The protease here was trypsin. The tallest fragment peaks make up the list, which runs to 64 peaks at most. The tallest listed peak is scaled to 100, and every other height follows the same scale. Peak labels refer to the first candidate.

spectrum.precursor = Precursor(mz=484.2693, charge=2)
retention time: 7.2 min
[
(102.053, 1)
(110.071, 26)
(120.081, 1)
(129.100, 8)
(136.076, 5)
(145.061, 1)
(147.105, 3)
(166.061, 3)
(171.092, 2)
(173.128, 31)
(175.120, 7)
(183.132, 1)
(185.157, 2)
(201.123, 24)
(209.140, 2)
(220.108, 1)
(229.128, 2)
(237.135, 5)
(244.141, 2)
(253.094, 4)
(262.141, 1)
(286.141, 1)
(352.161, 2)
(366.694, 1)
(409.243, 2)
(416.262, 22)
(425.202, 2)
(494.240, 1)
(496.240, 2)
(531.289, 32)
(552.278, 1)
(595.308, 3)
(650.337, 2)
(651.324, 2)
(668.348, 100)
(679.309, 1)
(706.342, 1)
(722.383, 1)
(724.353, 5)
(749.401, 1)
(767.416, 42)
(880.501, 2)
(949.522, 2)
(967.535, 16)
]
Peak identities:
175.120  y1 +R
416.262  y4 +GLA
531.289  y5 +D
668.348  y6 +H
767.416  y7 +V
880.501  y8 +L
201.123  b2 +SL
552.278  b5 +VHD
722.383  b7 +GL
229.128  y2-NH3
650.337  y6-H2O
651.324  y6-NH3
749.401  y7-H2O
173.128  a2
967.535  precursor
209.140  int VH-CO
237.135  int VH
253.094  int HD
286.141  int DGL
352.161  int VHD
110.071  immonium H
Best match: SLVHDGLAR (99%)
Chemical formula: C41H70N14O13; Theoretical neutral mass: 966.5247 Da; Error: -0.7 ppm; Matched intensity: 86%; Peptide ends: one end was not made by the enzyme; Residues the ladder does not order: G6-L7